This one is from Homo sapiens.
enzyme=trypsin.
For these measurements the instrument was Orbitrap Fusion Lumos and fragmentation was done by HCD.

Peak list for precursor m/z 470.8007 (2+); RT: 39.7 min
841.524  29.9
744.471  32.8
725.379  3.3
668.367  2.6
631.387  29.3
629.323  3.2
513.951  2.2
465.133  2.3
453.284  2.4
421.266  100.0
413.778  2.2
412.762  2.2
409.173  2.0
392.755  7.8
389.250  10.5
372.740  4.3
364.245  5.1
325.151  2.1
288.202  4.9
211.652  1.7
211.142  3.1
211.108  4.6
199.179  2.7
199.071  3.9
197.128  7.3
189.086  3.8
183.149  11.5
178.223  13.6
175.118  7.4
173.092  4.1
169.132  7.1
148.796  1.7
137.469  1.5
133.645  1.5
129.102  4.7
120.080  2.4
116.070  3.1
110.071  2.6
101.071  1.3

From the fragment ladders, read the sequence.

The precursor, m/z 470.8007 with charge state 2+, has neutral mass 939.587 Da.

Take water plus a proton (19.018) as the start and read the y series from the C-terminus:
y1 175.118: +156.100 = R
y2 288.202: +113.084 = L/I
y3 389.250: +101.048 = T
y(n) 631.387: +242.137 = a gap (could be E + L/I, or K + N, in either order)
y(n) 744.471: +113.084 = L/I
y(n) 841.524: +97.053 = P
Going from the last y ion to the whole peptide (MH+): 99.07 = V

From these steps alone: VPL[242.137]TLR. Leu and Ile weigh the same, so both are written L.

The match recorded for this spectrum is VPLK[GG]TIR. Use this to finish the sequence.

- K[GG]: calculated 242.138, observed 242.137
Whole peptide: calculated 939.587 Da, measured 939.587.

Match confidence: 99%
Fragment matches: 175.12 is y1, 288.20 is y2, 389.25 is y3, 631.39 is y4, 744.47 is y5, 372.74 is y5²⁺, 841.52 is y6, 421.27 is y6²⁺, 197.13 is b2, 169.13 is a2, 183.15 is internal PL-CO, 211.14 is internal PL, 453.28 is internal PLK[GG]